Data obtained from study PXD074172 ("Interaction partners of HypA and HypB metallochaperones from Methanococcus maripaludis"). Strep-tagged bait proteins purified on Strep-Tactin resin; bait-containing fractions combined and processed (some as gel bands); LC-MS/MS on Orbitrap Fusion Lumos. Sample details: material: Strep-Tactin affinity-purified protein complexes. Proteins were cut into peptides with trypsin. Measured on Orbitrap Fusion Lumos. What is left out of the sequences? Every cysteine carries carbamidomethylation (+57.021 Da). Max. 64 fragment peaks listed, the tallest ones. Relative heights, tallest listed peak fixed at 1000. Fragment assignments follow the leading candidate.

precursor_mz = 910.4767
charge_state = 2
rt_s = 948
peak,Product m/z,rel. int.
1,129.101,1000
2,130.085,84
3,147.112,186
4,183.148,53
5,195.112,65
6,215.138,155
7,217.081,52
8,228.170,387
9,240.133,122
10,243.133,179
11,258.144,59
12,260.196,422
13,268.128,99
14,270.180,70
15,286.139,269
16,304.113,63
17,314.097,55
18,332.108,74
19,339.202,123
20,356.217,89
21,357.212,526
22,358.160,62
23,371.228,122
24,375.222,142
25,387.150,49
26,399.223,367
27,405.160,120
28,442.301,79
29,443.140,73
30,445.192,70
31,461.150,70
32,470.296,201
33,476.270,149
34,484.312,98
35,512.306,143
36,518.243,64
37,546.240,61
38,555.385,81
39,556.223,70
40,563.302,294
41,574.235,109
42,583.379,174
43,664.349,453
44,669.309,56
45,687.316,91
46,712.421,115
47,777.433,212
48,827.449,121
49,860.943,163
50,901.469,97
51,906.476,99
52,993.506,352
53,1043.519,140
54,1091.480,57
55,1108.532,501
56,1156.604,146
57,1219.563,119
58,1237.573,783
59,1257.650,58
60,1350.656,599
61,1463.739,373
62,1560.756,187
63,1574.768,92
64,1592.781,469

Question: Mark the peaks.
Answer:
y1-H2O	129.101
y1-NH3	130.085
y1	147.112
int. IT	215.138
int. SE	217.081
b2	228.170
int. KE-H2O	240.133
int. EL	243.133
int. KE	258.144
y2	260.196
int. STD	304.113
int. EDS-H2O	314.097
int. EDS	332.108
b3-H2O	339.202
int. ELL	356.217
b3	357.212
int. LED	358.160
int. KEL	371.228
y3	375.222
int. TSTD	405.160
a4	442.301
int. LEDS	445.192
int. EDSE	461.150
b4	470.296
y4	476.270
int. KELL	484.312
a5	555.385
y5	563.302
b5	583.379
y6	664.349
b6	712.421
y7	777.433
b7	827.449
y15^2+	860.943
precursor-H2O^2+	901.469
y8	906.476
y9	993.506
b9	1043.519
y10	1108.532
b10	1156.604
y11-H2O	1219.563
y11	1237.573
b11	1257.650
y12	1350.656
y13	1463.739
b14	1560.756
y14-H2O	1574.768
y14	1592.781

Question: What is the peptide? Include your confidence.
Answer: VKELLEDSEITSTDIK
Match confidence: 0.99

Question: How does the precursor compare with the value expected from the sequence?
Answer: From the calculated m/z, 910.4804, an error of -4.1 ppm follows.

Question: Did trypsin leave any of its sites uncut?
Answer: The number of missed sites is 1: after K2.

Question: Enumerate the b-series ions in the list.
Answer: b2, b3, b4, b5, b6, b7, b9, b10, b11 and b14.

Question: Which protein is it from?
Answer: F420-non-reducing hydrogenase large subunit (HNP85_001409, A0A7J9NQH2), residues 341 to 356 (shared; other genes: 6).